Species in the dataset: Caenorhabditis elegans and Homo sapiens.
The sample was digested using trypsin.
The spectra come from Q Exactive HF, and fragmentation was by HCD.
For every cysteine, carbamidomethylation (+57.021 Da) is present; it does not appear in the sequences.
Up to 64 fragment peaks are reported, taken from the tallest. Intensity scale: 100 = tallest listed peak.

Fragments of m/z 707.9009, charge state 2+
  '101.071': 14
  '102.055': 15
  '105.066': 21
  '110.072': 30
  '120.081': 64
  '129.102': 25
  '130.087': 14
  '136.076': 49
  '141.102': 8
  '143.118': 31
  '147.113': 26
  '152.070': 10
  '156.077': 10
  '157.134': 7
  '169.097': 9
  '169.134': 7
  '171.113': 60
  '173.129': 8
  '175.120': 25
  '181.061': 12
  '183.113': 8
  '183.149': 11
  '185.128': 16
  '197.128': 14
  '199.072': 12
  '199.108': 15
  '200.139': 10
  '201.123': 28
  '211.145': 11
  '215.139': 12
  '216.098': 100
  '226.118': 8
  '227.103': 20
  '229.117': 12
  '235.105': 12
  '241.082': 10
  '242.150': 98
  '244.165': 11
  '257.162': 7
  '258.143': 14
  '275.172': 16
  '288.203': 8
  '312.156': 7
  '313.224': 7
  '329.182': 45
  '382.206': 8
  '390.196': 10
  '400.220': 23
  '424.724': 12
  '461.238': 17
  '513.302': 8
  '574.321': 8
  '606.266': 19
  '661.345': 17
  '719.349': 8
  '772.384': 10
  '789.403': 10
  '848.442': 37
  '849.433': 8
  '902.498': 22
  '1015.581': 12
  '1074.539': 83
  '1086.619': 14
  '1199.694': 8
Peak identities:
y1	147.113
y2	275.172
y3	390.196
y4	461.238
y5	574.321
y6	661.345
y7	789.403
y8	902.498
y9	1015.581
y10	1086.619
y11	1199.694
b2	216.098
b3	329.182
b4	400.220
b5	513.302
y1-H2O	129.102
y1-NH3	130.087
y2-H2O	257.162
y2-NH3	258.143
y7-NH3	772.384
b2-NH3	199.072
b3-NH3	312.156
b4-H2O	382.206
immonium Q	101.071
Interpretation: SQLAIIQSLADQK [99%]
Chemical formula: C61H107N17O21
Calculated mass: 1413.7827 Da
Bond coverage: 11 of 12
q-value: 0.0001
Protein: Cullin-associated NEDD8-dissociated protein 1 (cand-1, G5ED41)
Protein positions: 451-463
Protein's organism: Caenorhabditis elegans
Neutral mass: 1413.787 Da
Stretches of unproven order: S1-Q2